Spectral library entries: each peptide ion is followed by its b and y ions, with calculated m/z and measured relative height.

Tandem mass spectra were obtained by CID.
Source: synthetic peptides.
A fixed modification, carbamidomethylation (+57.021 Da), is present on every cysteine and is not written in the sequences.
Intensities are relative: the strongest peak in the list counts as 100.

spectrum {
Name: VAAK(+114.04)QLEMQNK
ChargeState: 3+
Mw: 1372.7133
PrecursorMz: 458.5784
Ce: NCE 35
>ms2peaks
- 147.113/2 "y1"
- 171.113/11 "b2"
- 242.150/4 "b3"
- 242.648/6 "b4 2+"
- 260.631/3 "y4 2+"
- 261.156/4 "y2"
- 306.677/5 "b5 2+"
- 325.152/2 "y5 2+"
- 363.219/9 "b6 2+"
- 381.694/8 "y6 2+"
- 389.214/6 "y3"
- 427.740/16 "b7 2+"
- 484.288/6 "b4"
- 493.260/4 "b8 2+"
- 520.255/31 "y4"
- 557.290/6 "b9 2+"
- 566.793/11 "y8 2+"
- 602.311/100 "y9 2+"
- 612.346/9 "b5"
- 614.311/8 "b10 2+"
- 637.830/34 "y10 2+"
- 649.297/24 "y5"
- 725.430/3 "b6"
- 762.381/7 "y6"
- 854.473/1 "b7"
}

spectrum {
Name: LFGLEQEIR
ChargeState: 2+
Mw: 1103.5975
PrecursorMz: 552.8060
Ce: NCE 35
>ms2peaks
- 175.119/2 "y1"
- 261.160/18 "b2"
- 288.203/5 "y2"
- 318.181/12 "b3"
- 417.246/7 "y3"
- 422.730/4 "y7 2+"
- 431.265/8 "b4"
- 496.264/22 "y8 2+"
- 545.304/16 "y4"
- 560.308/2 "b5"
- 674.347/37 "y5"
- 688.366/2 "b6"
- 787.431/8 "y6"
- 817.409/4 "b7"
- 844.452/100 "y7"
- 930.493/6 "b8"
- 991.521/3 "y8"
}

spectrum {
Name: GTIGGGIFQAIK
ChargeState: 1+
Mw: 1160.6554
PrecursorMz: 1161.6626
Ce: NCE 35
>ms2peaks
- 331.234/3 "y3"
- 386.203/1 "b5"
- 443.225/4 "b6"
- 459.293/26 "y4"
- 556.309/12 "b7"
- 606.361/86 "y5"
- 703.377/6 "b8"
- 719.445/17 "y6"
- 776.466/19 "y7"
- 831.436/14 "b9"
- 833.488/35 "y8"
- 890.509/100 "y9"
- 902.473/43 "b10"
- 1003.594/46 "y10"
- 1015.557/40 "b11"
- 1104.641/4 "y11"
}

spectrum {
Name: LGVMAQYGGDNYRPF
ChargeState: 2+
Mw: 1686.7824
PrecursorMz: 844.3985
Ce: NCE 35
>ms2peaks
- 263.139/22 "y2"
- 401.222/3 "b4"
- 419.240/23 "y3"
- 434.701/1 "y7 2+"
- 472.259/2 "b5"
- 544.743/2 "y9 2+"
- 582.303/37 "y4"
- 600.317/17 "b6"
- 608.773/2 "y10 2+"
- 644.291/4 "y11 2+"
- 696.346/20 "y5"
- 709.812/3 "y12 2+"
- 713.333/48 "b13 2+"
- 759.346/6 "y13 2+"
- 761.859/6 "b14 2+"
- 763.381/32 "b7"
- 787.856/6 "y14 2+"
- 811.373/12 "y6"
- 820.402/17 "b8"
- 868.395/32 "y7"
- 877.424/5 "b9"
- 925.416/100 "y8"
- 992.451/10 "b10"
- 1088.480/73 "y9"
- 1106.494/7 "b11"
- 1216.538/2 "y10"
- 1269.557/17 "b12"
- 1425.658/60 "b13"
}